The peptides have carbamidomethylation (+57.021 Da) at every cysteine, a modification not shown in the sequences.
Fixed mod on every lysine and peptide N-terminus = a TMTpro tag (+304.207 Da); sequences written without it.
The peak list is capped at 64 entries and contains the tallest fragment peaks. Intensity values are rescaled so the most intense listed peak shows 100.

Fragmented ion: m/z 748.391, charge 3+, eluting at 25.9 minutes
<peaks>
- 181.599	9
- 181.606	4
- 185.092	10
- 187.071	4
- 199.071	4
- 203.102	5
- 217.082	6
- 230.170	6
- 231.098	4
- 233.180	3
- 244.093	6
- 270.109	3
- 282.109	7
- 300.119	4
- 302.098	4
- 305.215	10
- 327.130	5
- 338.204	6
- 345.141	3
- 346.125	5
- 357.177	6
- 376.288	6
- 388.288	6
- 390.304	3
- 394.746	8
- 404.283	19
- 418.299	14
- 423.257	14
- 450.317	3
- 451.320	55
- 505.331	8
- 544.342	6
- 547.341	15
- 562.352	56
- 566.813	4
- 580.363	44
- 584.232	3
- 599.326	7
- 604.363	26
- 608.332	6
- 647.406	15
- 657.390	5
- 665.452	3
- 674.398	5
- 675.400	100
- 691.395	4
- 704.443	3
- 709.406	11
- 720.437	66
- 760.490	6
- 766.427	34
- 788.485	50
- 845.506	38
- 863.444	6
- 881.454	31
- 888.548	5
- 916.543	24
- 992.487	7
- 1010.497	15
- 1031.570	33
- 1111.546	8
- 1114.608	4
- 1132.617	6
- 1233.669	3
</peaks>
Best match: LEGALGADTTEDGEEK
Match confidence: high
Modifications: only the fixed ones
Chemical formula: C82[13C]14H157N19[15N]4O37
Explained intensity: 76%
Bond coverage: 15 of 15
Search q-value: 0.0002
Organism: Mus musculus
Assignments:
185.092 TT-H2O internal
187.071 EG internal
199.071 DT-H2O internal
203.102 TT internal
217.082 DT internal
231.098 TE internal
244.093 GAD internal
302.098 EDG internal
305.215 cleaved tag
345.141 GADT internal
346.125 TED internal
357.177 LGAD internal
390.304 a1
418.299 b1
451.320 y1
547.341 b2
562.352 y2-H2O
580.363 y2
604.363 b3
647.406 a4
657.390 b4-H2O
675.400 b4
691.395 y3-H2O
709.406 y3
760.490 a5
766.427 y4
788.485 b5
845.506 b6
863.444 y5-H2O
881.454 y5
888.548 a7
916.543 b7
992.487 y6-H2O
1010.497 y6
1031.570 b8
1111.546 y7
1114.608 b9-H2O
1132.617 b9
1233.669 b10

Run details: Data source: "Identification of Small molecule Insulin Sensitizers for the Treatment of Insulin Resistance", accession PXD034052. Species sampled: Mus musculus. The sample: multiplex: pooled TMTpro-16plex channels of mixed experimental conditions. Protein digestion was performed with trypsin. Fragmentation was carried out by HCD, with Orbitrap Eclipse as the instrument.